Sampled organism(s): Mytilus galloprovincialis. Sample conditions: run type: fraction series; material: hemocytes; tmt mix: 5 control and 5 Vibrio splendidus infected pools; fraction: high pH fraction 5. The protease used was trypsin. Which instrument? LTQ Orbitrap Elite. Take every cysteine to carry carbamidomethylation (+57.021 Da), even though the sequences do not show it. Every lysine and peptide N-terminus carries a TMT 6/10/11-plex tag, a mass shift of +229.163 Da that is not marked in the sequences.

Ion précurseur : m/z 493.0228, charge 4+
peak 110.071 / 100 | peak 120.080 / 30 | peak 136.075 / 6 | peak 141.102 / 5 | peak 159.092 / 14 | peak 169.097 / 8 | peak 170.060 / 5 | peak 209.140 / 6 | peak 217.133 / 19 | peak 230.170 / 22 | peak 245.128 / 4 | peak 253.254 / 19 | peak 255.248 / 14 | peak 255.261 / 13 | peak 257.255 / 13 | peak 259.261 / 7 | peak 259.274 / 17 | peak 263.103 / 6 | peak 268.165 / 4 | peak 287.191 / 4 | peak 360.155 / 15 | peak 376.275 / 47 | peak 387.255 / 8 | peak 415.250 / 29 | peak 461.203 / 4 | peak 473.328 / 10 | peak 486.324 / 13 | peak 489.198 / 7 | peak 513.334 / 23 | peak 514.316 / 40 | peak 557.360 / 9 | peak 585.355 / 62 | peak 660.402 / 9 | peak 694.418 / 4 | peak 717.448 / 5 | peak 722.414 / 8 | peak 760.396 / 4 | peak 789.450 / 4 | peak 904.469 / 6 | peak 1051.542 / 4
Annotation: y1 (376.275) | y2 (513.334) | y3 (660.402) | y4 (789.450) | y5 (904.469) | y6 (1051.542) | b1 (287.191) | b2 (415.250) | b3 (514.316) | b4 (585.355) | b5 (722.414) | a2 (387.255) | a3 (486.324) | a4 (557.360) | a5 (694.418) | int. PF-CO (217.133) | int. PF (245.128) | int. FD (263.103) | int. PFD (360.155) | int. PFDE (489.198) | imm H (110.071) | imm F (120.080) | intact tag (230.170)
Rank 1: GQVAHVPFDEFHK [very high, 99%]
Modified residues: only the fixed ones; Matched intensity: 76%; Bond coverage: 11 of 12; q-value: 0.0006